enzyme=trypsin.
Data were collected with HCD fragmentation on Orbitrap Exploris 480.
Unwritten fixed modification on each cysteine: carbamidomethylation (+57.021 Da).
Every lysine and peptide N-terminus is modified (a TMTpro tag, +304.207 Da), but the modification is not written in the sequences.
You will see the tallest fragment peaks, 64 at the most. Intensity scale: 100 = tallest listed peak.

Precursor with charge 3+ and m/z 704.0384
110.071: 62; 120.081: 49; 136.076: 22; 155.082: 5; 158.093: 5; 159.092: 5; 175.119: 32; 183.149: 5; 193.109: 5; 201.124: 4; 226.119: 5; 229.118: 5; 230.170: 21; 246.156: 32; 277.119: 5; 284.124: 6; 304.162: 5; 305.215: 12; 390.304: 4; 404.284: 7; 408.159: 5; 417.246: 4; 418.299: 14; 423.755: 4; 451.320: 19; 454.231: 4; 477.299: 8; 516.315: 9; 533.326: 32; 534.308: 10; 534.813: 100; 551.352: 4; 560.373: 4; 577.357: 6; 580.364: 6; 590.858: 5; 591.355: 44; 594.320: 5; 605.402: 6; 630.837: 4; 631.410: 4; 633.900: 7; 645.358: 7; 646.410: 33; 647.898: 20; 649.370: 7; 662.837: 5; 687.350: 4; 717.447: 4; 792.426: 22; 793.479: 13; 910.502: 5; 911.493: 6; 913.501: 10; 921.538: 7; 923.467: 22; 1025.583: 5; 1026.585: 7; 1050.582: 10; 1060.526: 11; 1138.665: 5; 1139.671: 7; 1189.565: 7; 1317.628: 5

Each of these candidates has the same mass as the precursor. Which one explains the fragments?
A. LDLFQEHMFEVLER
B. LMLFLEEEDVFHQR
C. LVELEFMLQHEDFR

Option A, LDLFQEHMFEVLER.

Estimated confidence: secure, 99%
Fragment ions:
ion	m/z
imm. H	110.071
imm. F	120.081
y1-NH3	158.093
y1	175.119
int. DL-CO	201.124
int. DL	229.118
int. FE	277.119
y2	304.162
intact tag	305.215
a1	390.304
int. MFE	408.159
y3	417.246
b1	418.299
y4	516.315
b2	533.326
b7^2+	594.320
y5	645.358
b3	646.410
y6	792.426
b4	793.479
b5	921.538
y7	923.467
b6	1050.582
y8	1060.526
y9	1189.565
y10	1317.628